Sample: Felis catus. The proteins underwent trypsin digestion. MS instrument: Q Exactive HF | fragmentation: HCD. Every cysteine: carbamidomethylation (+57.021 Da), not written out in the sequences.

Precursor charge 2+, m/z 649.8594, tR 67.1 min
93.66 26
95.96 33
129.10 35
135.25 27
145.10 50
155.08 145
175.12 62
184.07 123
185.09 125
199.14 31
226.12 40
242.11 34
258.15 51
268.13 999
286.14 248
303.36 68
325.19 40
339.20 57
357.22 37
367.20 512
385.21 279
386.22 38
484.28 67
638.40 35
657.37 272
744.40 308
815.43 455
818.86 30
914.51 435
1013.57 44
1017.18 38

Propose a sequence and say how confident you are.
[+42.0106]-AATVVASPGAVASR (99%)

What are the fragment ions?
175.12 y1, 657.37 y7, 744.40 y8, 815.43 y9, 914.51 y10, 1013.57 y11, 185.09 b2, 286.14 b3, 385.21 b4, 484.28 b5, 268.13 b3-H2O, 367.20 b4-H2O, 258.15 a3, 155.08 internal PG, 199.14 internal VV, 226.12 internal PGA, 242.11 internal SPG, 325.19 internal PGAV

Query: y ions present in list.
y1, y7, y8, y9, y10 and y11.

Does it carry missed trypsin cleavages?
No site was missed.

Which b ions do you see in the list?
b2, b3, b4 and b5.